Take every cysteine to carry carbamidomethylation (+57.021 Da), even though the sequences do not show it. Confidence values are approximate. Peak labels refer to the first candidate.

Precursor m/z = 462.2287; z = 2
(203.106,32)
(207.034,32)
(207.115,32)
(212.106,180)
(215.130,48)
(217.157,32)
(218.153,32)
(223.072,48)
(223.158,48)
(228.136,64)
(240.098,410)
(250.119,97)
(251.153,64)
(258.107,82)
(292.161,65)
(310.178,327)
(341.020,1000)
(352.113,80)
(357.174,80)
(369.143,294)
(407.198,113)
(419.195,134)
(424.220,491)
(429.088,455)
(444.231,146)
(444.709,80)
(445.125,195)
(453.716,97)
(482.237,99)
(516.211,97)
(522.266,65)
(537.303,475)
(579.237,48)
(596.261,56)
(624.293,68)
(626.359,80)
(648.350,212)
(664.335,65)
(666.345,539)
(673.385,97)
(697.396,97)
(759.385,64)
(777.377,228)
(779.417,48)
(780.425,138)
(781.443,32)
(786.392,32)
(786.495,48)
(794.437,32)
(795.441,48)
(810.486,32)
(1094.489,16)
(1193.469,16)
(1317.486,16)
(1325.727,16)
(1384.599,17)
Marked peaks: 310.178 y2; 424.220 y3; 537.303 y4; 666.345 y5; 258.107 b2; 407.198 y3-NH3; 777.377 y6-NH3; 240.098 b2-H2O; 369.143 b3-H2O; 596.261 b5-H2O; 453.716 prec-NH3²⁺; 228.136 int LN; 357.174 int ELN
Candidate peptides:
1. EQELNYK [95%]
Calculated mass: 922.4396 Da
Error: +3.5 ppm
Matched intensity: 43%
Bonds covered: 4 of 6
Measured neutral mass: 922.443 Da

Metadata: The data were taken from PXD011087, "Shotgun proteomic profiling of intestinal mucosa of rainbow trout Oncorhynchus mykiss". The specimen is from Oncorhynchus mykiss. The protease used was trypsin. The peptides were measured on TripleTOF 5600.